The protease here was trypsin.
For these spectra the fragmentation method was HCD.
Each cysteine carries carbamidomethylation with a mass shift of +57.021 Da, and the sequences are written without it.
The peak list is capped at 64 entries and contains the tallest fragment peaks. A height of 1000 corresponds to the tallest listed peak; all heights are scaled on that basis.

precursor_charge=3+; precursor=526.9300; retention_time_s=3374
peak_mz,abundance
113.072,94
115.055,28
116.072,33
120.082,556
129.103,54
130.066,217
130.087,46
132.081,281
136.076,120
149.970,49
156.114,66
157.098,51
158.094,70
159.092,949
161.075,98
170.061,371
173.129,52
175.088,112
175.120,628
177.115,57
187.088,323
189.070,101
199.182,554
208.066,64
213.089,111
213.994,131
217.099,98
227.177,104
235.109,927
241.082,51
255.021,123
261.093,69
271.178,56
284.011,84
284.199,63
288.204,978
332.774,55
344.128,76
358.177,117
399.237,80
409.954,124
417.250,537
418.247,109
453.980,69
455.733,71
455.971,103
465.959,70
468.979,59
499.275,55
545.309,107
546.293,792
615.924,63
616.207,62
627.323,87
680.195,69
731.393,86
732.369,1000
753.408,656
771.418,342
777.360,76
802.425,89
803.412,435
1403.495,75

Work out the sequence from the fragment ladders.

The neutral mass of the precursor (m/z 526.9300, 3+) is 1577.768 Da.

The y series goes from the C-terminus, and its starting value is water plus a proton (19.018):
y1 175.120: +156.102 = R
y2 288.204: +113.084 = L/I
y3 417.250: +129.046 = E
y4 546.293: +129.043 = possibly E
y5 732.369: +186.076 = W
y6 803.412: +71.043 = A
Final y -> MH+: 775.36 = a gap of unknown composition

b ions in order from the N-terminus, measured from a proton (1.007):
b2 227.177: +226.170 = possibly L/I + L/I
b3 284.199: +57.022 = G

Between the cleavages of b 284.199 and y 803.412, by the precursor mass: 492.17 = a gap of unknown composition

So far the sequence reads (226.170 Da)G(492.17 Da)AW(129.043 Da)ELR, with masses in place of the unread parts. L is written for L/I.

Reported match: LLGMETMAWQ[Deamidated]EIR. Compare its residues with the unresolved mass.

LL accounts for the 226.170 gap (calc. 226.168).
METM accounts for the 492.17 gap (calc. 492.171).
Q[Deamidated] accounts for the 129.043 gap (calc. 129.043).
Calculated mass 1577.758 Da; observed 1577.768 Da.

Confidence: 0.99
Identified fragments:
732.369 y5
288.204 y2
159.092 imm(W)
546.293 y4
175.120 y1
199.182 a2
417.250 y3
803.412 y6
358.177 y5-NH3 2+
227.177 b2
189.070 internal-GM
161.075 internal-GM-CO
627.323 b6-H2O
399.237 y3-H2O
158.094 y1-NH3
261.093 internal-ME
284.199 b3
271.178 y2-NH3